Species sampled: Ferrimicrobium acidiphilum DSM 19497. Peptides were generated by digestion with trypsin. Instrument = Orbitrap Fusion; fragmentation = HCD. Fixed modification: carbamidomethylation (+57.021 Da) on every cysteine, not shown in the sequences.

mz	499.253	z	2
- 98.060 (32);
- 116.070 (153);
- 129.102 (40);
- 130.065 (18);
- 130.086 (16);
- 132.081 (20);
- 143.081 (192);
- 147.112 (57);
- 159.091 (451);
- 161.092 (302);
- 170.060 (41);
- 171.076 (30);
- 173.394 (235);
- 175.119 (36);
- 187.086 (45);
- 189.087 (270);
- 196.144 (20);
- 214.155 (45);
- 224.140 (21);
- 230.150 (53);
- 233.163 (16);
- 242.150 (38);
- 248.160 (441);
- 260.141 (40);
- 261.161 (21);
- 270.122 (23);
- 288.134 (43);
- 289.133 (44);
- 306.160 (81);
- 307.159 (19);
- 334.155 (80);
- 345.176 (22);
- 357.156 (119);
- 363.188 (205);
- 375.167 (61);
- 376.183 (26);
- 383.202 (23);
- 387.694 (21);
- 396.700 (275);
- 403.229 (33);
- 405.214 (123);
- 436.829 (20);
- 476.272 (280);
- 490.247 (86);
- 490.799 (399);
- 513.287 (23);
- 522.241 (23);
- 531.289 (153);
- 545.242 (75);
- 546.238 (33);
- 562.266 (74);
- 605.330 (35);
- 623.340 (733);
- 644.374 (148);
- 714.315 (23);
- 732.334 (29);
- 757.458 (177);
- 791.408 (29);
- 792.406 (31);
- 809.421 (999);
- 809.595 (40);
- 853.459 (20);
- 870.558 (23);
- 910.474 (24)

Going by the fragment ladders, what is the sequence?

The precursor's neutral mass is 996.491 Da, given m/z 499.253 and charge 2+.

We read the y series from the C-terminus, starting from water plus a proton (19.018):
y1 147.112: +128.094 = K
y2 248.160: +101.048 = T
y3 363.188: +115.028 = D
y4 476.272: +113.084 = L/I
y5 623.340: +147.068 = F
y6 809.421: +186.081 = W
y7 910.474: +101.053 = T
Interval from the last y ion to the full peptide (MH+): 87.02 = S

b ladder from the N-terminus, baseline proton = 1.007:
b2 189.087: +188.080 = perhaps G + M, or S + T (order unknown)
b3 375.167: +186.080 = W
b4 522.241: +147.074 = F

The match is STWFIDTK (calculated mass 996.492 Da). The masses do not tell L from I, so that choice is not read from the ladders.

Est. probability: 0.99
Ion assignments: 809.42 [y_6] | 623.34 [y_5] | 159.09 [imm. W] | 248.16 [y_2] | 161.09 [a_2] | 476.27 [y_4] | 396.70 [y_6-NH3++] | 189.09 [b_2] | 363.19 [y_3] | 405.21 [y_6++] | 357.16 [b_3-H2O] | 490.25 [precursor-H2O++] | 306.16 [internal WF-CO] | 334.16 [internal WF] | 562.27 [internal WFID] | 375.17 [b_3] | 147.11 [y_1] | 230.15 [y_2-H2O] | 288.13 [internal TW] | 260.14 [internal TW-CO] | 129.10 [y_1-H2O] | 605.33 [y_5-H2O] | 171.08 [b_2-H2O] | 791.41 [y_6-H2O] | 732.33 [b_6-H2O] | 910.47 [y_7] | 270.12 [internal TW-H2O] | 522.24 [b_4] | 345.18 [y_3-H2O] | 261.16 [internal FI] | 233.16 [internal FI-CO] | 130.09 [y_1-NH3]